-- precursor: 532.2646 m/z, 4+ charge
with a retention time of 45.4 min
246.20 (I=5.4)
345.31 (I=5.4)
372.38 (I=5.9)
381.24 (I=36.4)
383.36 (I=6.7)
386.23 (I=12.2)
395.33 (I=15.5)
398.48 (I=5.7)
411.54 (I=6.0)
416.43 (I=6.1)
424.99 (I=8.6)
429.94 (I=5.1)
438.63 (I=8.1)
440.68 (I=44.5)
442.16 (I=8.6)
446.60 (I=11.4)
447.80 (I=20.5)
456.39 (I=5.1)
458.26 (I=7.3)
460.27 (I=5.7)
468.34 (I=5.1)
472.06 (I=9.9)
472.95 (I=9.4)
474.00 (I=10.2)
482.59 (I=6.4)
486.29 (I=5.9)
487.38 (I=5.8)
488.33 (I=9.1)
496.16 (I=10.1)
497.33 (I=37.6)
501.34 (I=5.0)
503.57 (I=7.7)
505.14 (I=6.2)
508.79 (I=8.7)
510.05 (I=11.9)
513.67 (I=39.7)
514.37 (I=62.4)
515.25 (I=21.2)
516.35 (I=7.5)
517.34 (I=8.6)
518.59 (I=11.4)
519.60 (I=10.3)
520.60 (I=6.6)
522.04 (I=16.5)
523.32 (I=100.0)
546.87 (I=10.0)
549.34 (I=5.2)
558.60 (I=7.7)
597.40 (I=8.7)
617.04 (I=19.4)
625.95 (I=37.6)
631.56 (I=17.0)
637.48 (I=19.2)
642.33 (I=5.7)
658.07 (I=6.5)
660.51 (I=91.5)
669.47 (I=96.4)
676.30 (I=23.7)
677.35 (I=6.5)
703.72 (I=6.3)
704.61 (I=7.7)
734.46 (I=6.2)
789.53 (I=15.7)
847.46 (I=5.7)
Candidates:
- SEDKDTISGTVVGIEHDPAR, 0.99
Modified residues: none
Elemental formula: C88H144N26O35
Theoretical neutral mass: 2125.0287 Da
Mass error: +0.3 ppm
Bonds covered: 10 of 19
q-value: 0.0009
Source protein: Large ribosomal subunit protein uL2 (rpl2, A0A558GB24)
Protein positions: 33-52
Taxon: Haloferax volcanii
Order not fixed by the main ion series: S1-K4, D5-T6, G13-H16, D17-P18, A19-R20
Fragment ions:
- 246.20: y2
- 395.33: b7++
- 442.16: b4-H2O
- 447.80: y8++
- 458.26: y4
- 460.27: b4
- 497.33: y9++
- 508.79: b10-H2O++
- 546.87: y10++
- 597.40: y11++
- 617.04: b12++ or y12-H2O++
- 625.95: y12++
- 669.47: y13++
- 676.30: b6
- 677.35: b6 13C
- 789.53: b7

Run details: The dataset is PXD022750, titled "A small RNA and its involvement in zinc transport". This one is from Haloferax volcanii. Conditions of this sample: strain: H66; genotype: wild type; material: cells; extract: cytosolic fraction; medium: Hv-Ca medium with uracil; time: exponential phase (OD650 0.6-0.74). Digestion of the proteins employed trypsin. Recorded with CID fragmentation (instrument: LTQ Orbitrap Velos). Fragment m/z values are accurate only to about 0.5.